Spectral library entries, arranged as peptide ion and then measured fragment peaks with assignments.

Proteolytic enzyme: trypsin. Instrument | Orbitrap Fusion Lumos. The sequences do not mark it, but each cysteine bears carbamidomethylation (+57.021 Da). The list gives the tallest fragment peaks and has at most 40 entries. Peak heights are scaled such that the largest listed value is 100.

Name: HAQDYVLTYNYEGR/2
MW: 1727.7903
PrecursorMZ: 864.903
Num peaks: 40
110.07 84 imm. H
136.08 5 imm. Y
136.09 6
138.07 3
164.08 5
175.12 10 y1
181.11 45 a2
200.10 4 AQ internal
209.10 100 b2
232.14 20 y2
302.12 8
315.13 6 AQD internal
319.15 38 b3-H2O
337.16 7 b3
378.16 7
407.16 8
434.18 3 b4-H2O
452.19 25 b4
524.24 4 y4
587.25 9 a5
615.25 15 b5
621.26 6 y5-NH3
635.34 6
638.29 10 y5
686.32 8 a6
714.32 13 b6
801.35 14 y6
827.40 7 b7
847.38 10
847.87 5
902.40 36 y7
1015.48 60 y8
1114.55 35 y9
1277.61 56 y10
1392.64 40 y11
1502.68 13 y12-H2O
1504.65 3
1520.70 52 y12
1591.74 41 y13
1710.78 16
How sure: 99%

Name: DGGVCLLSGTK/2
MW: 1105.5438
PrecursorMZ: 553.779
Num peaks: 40
110.07 4
129.10 10 y1-H2O
133.04 4 imm. C(cam)
145.06 4 a2
147.11 4 y1
173.06 11 b2
185.06 4
201.12 5 LS internal
212.07 3 b3-H2O
230.08 44 b3
246.13 5 CL-CO internal
274.12 6 CL internal
283.14 4
296.15 8
301.15 13 a4
305.18 9 y3
324.15 17
329.14 7 b4
387.20 4 CLL internal
392.21 26 y4
505.30 22 y5
528.32 4
529.33 8
569.27 8
618.38 22 y6
644.35 6
700.31 3
701.31 4
702.31 6
741.38 3
757.39 3
758.40 11
760.40 16 y7-H2O
778.41 100 y7
800.37 3
801.38 6
858.47 5
877.48 9 y8
934.50 7 y9
1001.51 4
How sure: 99%

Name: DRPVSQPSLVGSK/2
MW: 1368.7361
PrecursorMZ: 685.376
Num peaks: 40
129.10 6 y1-H2O
130.09 4 y1-NH3
133.04 6
147.11 7 y1
175.12 2
234.14 7 y2
255.11 8 b2-NH3
261.10 3
272.14 5 b2
289.10 18
291.17 19 y3
329.13 3
390.23 10 y4
444.28 7
468.26 2 b4
655.36 3
665.30 6
665.34 3 b6-H2O
683.35 15 b6
687.40 8 y7
780.35 3
836.37 14
837.37 24
849.42 12 b8-H2O
867.43 12 b8
902.49 3 y9
949.45 4
950.45 13
952.52 12 a9
962.51 3 b9-H2O
980.51 17 b9
1051.59 14 a10
1079.58 11 b10
1081.49 7
1098.61 9 y11
1136.60 8 b11
1223.62 2 b12
1254.71 21 y12
1351.73 9
1369.74 100 precursor
How sure: 99%

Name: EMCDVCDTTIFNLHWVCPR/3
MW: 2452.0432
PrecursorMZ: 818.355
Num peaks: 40
133.04 41 imm. C(cam)
167.08 20
175.12 7 y1
178.19 9
185.05 9
185.09 26
215.08 9
230.06 7
233.09 25 a2
243.08 15 b2-H2O
272.17 20 y2
276.06 68 CD internal
329.13 7
375.13 18 CDV internal
377.11 9 CDT internal
381.12 7
403.11 27 b3-H2O
427.13 18
428.21 9
432.20 32 y3
446.23 79
460.15 17
518.14 27 b4-H2O
531.27 30 y4
717.35 72 y5
772.40 8 y12++
801.32 7
854.41 77 y6
901.42 8 y14-NH3++
967.49 27 y7
1081.53 48 y8
1228.60 100 y9
1239.57 7
1341.67 24
1341.69 8 y10
1442.73 27 y11
1658.81 10 y13
1802.81 8
1818.83 35 y14
2033.94 10
How sure: 99%

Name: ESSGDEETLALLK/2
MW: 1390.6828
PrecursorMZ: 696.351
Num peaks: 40
102.05 24 a1
110.07 57
129.10 19 y1-H2O
130.09 23 y1-NH3
136.08 37
145.06 21 SG internal
147.11 61 y1
171.08 41
181.06 19
183.08 24
189.09 42 a2
199.07 48 b2-H2O
200.10 66
217.08 28 b2
221.10 23
245.08 18 DE internal
248.11 25
249.10 71
260.09 46 SGD internal
260.20 77 y2
268.09 22
285.13 19
286.10 23 b3-H2O
299.17 19
303.14 42
325.11 25
373.28 68 y3
444.32 78 y4
458.15 34 b5-H2O
557.40 35 y5
658.45 88 y6
787.49 100 y7
853.36 20
916.54 77 y8
923.44 19
1026.47 23
1031.56 41 y9
1049.48 49
1088.58 48 y10
1175.61 63 y11
How sure: 99%